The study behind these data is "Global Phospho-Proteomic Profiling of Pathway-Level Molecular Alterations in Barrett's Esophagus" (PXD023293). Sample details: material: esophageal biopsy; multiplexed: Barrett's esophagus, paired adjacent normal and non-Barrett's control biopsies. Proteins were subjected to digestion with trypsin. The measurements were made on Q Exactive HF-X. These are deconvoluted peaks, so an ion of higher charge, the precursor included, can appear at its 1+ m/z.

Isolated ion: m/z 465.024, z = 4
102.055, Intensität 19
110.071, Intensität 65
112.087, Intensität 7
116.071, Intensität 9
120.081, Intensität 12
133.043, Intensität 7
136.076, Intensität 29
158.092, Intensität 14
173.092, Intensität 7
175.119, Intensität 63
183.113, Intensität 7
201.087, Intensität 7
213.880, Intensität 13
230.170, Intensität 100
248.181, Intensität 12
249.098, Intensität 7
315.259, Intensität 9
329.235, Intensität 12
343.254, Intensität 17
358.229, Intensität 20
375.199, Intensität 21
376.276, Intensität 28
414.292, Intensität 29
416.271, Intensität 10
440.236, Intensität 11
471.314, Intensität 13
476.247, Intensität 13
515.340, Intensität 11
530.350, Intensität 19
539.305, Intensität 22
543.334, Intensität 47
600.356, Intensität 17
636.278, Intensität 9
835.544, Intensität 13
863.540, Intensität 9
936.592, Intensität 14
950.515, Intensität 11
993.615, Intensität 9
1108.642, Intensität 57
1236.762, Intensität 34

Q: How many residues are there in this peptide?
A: Residue count: 12.

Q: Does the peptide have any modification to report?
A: Yes. Modification entry: a TMT 6/10/11-plex tag on the N-terminus and a TMT 6/10/11-plex tag on K4.

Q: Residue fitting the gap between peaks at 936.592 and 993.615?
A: The two peaks differ by 57.023; this matches glycine (G), residue mass 57.021.

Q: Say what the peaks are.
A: 110.071 immonium H, 112.087 immonium R-NH3, 136.076 immonium Y, 158.092 y(1)-NH3, 175.119 y(1), 230.170 whole tag, 329.235 b(1), 416.271 b(2), 440.236 y(3), 539.305 y(4), 936.592 b(4), 993.615 b(5), 1108.642 b(6)

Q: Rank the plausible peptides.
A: [+229.1629]-VSYK[+229.1629]GDPIVQHR
How sure: 0.99

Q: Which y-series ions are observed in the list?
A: y1, y3 and y4.